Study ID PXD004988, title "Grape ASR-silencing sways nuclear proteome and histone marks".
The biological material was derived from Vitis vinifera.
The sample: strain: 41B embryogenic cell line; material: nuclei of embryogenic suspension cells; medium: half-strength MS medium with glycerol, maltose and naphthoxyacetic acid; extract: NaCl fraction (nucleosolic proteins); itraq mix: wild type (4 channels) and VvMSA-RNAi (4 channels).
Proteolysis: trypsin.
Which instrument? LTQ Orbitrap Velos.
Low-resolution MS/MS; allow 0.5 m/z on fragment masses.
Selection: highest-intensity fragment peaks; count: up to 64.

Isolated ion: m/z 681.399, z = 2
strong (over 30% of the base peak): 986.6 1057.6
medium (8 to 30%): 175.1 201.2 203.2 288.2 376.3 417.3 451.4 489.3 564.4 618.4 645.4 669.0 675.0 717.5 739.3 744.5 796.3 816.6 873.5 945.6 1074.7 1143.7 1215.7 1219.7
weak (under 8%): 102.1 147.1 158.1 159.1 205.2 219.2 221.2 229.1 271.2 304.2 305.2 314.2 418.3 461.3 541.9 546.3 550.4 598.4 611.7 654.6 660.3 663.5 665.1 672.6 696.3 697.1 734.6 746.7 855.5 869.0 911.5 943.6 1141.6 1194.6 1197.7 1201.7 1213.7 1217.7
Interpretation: [iTRAQ8plex]-ALEVVEELR [99%]
Mods: an iTRAQ 8-plex tag on the N-terminus | Share of listed intensity explained: 58% | Bonds covered: 8 of 8 | Precursor neutral mass: 1360.783 Da
Assigned peaks:
175.1 y1 +R
288.2 y2 +L
417.3 y3 +E
546.3 y4 +E
645.4 y5 +V
744.5 y6 +V
873.5 y7 +E
986.6 y8 +L
376.3 b1 +[iTRAQ8plex]-A
489.3 b2 +L
618.4 b3 +E
717.5 b4 +V
816.6 b5 +V
945.6 b6 +E
1074.7 b7 +E
158.1 y1-NH3
271.2 y2-NH3
855.5 y7-H2O
1057.6 b7-NH3
461.3 a2
672.6 p-H2O^2